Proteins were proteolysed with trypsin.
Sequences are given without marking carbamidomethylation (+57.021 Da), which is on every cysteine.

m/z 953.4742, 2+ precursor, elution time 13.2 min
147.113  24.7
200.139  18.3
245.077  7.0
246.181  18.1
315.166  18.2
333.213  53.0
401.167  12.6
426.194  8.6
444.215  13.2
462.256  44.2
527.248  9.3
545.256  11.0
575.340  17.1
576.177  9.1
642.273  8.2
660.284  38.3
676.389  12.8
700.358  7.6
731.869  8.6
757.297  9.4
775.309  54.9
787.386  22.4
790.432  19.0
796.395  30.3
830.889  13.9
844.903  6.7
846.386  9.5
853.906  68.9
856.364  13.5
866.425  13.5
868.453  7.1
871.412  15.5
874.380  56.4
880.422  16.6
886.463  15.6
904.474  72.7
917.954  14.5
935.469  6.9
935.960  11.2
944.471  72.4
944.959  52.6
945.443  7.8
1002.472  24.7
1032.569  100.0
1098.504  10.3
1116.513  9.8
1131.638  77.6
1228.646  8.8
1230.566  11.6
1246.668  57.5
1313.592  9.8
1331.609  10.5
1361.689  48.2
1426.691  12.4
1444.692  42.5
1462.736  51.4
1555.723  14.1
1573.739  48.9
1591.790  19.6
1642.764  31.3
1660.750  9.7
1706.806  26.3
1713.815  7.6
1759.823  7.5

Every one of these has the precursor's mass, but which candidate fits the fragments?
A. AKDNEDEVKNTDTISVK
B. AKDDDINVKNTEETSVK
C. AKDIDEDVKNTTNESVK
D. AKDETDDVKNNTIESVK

AKDETDDVKNNTIESVK, labeled D.

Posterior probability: 0.99
Labelled peaks: 147.113 (y1), 200.139 (b2), 245.077 (int DE), 246.181 (y2), 315.166 (b3), 333.213 (y3), 426.194 (b4-H2O), 462.256 (y4), 527.248 (b5-H2O), 545.256 (b5), 575.340 (y5), 642.273 (b6-H2O), 660.284 (b6), 676.389 (y6), 731.869 (y13++), 757.297 (b7-H2O), 775.309 (b7), 790.432 (y7), 796.395 (y14++), 830.889 (b15++), 844.903 (y15-H2O++), 846.386 (a8), 853.906 (y15++), 856.364 (b8-H2O), 871.412 (b16-H2O++), 874.380 (b8), 880.422 (b16++), 886.463 (y8-H2O), 904.474 (y8), 917.954 (y16++), 944.471 (parent-H2O++), 944.959 (parent-NH3++), 1002.472 (b9), 1032.569 (y9), 1098.504 (b10-H2O), 1116.513 (b10), 1131.638 (y10), 1228.646 (y11-H2O), 1230.566 (b11), 1246.668 (y11), 1313.592 (b12-H2O), 1331.609 (b12), 1361.689 (y12), 1426.691 (b13-H2O), 1444.692 (b13), 1462.736 (y13), 1555.723 (b14-H2O), 1573.739 (b14), 1591.790 (y14), 1642.764 (b15-H2O), 1706.806 (y15), 1759.823 (b16)